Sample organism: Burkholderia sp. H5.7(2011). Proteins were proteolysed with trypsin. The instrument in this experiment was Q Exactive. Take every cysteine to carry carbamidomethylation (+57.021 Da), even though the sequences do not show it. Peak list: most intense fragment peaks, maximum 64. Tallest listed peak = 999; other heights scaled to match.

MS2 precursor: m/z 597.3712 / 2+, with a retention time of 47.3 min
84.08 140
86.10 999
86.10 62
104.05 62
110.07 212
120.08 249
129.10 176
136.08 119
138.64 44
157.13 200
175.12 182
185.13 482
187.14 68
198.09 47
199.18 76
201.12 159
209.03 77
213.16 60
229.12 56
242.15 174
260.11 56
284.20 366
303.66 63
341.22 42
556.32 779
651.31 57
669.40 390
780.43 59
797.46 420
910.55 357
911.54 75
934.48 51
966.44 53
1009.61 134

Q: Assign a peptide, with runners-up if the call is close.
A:
1. ALVLQLPGLNR	99%

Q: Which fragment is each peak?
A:
- 175.12: y1
- 556.32: y5
- 669.40: y6
- 797.46: y7
- 910.55: y8
- 1009.61: y9
- 185.13: b2
- 284.20: b3
- 780.43: y7-NH3
- 157.13: a2
- 213.16: LV internal
- 242.15: LQ internal
- 341.22: VLQ internal
- 86.10: immonium L/I

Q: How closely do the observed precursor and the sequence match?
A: Compared with the calculated m/z (597.3719), the error amounts to -1.1 ppm.

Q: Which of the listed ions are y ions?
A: y1, y5, y6, y7, y8 and y9.

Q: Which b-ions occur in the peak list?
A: b2 and b3.